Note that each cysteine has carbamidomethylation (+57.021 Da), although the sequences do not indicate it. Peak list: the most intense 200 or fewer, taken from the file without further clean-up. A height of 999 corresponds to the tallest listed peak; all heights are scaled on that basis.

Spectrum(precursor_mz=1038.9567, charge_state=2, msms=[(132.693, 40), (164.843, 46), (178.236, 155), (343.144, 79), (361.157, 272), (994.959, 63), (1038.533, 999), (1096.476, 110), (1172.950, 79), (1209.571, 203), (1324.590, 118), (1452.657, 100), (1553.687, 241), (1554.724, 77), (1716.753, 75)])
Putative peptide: CSLYTQDLSSDDESSITR
Reliability: 80%
Next best: CSIYTQDLSSDDESSITR 10%
Fragment matches (top candidate): 343.144 [b3-H2O], 361.157 [b3], 1096.476 [y10], 1209.571 [y11], 1324.590 [y12], 1452.657 [y13], 1553.687 [y14], 1716.753 [y15]

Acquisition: Species listed for the study: Spodoptera frugiperda and Trichoplusia ni. The sample: strain: High Five; material: cells; extract: tryptic peptides, high pH reversed-phase prefractionated; method: MaxQuant Andromeda peak list, HCD FTMS. Protein cleavage by trypsin. Charge deconvolution was applied to those fragments whose charge was readable.